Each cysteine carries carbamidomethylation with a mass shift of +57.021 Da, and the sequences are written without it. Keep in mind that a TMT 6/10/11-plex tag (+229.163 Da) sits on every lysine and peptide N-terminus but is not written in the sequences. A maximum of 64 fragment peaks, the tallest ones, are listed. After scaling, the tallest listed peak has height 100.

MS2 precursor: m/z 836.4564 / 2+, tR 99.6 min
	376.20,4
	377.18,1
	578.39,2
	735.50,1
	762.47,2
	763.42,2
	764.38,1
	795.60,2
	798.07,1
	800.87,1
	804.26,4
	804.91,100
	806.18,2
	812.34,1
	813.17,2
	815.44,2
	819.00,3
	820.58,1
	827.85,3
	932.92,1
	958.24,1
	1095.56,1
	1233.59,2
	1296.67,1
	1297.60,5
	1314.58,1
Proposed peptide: EQYLM[Oxidation]AISDK
Est. probability: 90%
Formula: C68[13C]8H124N14[15N]2O23S
Theoretical neutral mass: 1670.8955 Da
Precursor mass error: +1.6 ppm
Matched intensity: 7%
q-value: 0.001
Source protein: Golgin subfamily B member 1 (GOLGB1, Q14789)
Protein positions: 2968-2977
Precursor neutral mass: 1670.898 Da
Peak assignments:
  376.20 y(1)+
  578.39 y(3)+
  763.42 b(4)+
  377.18 y(1)+ isotope
  764.38 b(4)+ isotope

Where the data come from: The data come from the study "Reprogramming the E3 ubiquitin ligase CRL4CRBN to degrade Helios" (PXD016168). Taxon: Homo sapiens. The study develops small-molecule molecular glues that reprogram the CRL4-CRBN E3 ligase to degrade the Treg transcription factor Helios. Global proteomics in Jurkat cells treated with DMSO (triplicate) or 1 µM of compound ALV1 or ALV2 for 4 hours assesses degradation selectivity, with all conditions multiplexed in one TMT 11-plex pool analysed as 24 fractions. Conditions of this sample: run type: fraction series; strain: Jurkat; material: cells; health: T-cell acute lymphoblastic leukemia cell line; time: 4 hours; tmt channels: vehicle (DMSO) x3, ALV1 1 µM, ALV2 1 µM; fraction: 1. Digestion enzyme: trypsin. Spectra were recorded on Orbitrap Fusion Lumos using CID fragmentation. MS2 resolution: low (0.5 m/z tolerance).